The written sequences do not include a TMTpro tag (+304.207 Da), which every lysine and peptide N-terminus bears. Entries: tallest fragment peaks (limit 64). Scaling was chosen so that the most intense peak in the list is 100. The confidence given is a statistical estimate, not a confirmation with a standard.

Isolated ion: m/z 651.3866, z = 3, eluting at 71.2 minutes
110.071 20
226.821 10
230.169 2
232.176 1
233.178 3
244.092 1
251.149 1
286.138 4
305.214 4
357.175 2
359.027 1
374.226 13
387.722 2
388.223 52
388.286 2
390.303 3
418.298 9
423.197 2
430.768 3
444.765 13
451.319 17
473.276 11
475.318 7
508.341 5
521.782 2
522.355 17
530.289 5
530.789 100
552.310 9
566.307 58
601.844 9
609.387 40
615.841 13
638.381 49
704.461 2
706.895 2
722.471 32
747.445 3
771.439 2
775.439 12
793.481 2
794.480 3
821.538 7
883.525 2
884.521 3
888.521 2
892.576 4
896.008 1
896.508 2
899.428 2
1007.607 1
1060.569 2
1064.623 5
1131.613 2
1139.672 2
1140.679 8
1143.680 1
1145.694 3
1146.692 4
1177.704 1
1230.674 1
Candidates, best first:
1. IGYHLGDAVLSAK, very high, 99%
Mods: only the fixed ones
Matched intensity: 84%
Backbone bonds with an ion: 12 of 12
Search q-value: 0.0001
Measured neutral mass: 1951.138 Da
Fragment matches:
m/z 110.071: imm. H
m/z 244.092: int. GDA
m/z 251.149: int. HL
m/z 286.138: int. LGD
m/z 305.214: intact tag
m/z 357.175: int. LGDA
m/z 388.223: b4++
m/z 390.303: a1
m/z 418.298: b1
m/z 423.197: int. HLGD
m/z 444.765: b5++
m/z 451.319: y1
m/z 473.276: b6++
m/z 475.318: b2
m/z 521.782: b7-H2O++
m/z 522.355: y2
m/z 530.789: b7++
m/z 566.307: b8++
m/z 609.387: y3
m/z 615.841: b9++
m/z 638.381: b3
m/z 704.461: y4-H2O
m/z 706.895: b11-H2O++
m/z 722.471: y4
m/z 747.445: a4
m/z 775.439: b4
m/z 821.538: y5
m/z 888.521: b5
m/z 892.576: y6
m/z 1007.607: y7
m/z 1060.569: b7
m/z 1064.623: y8
m/z 1131.613: b8
m/z 1177.704: y9
m/z 1230.674: b9

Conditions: The peptides come from proteins digested with trypsin. Source instrument: Orbitrap Fusion Lumos.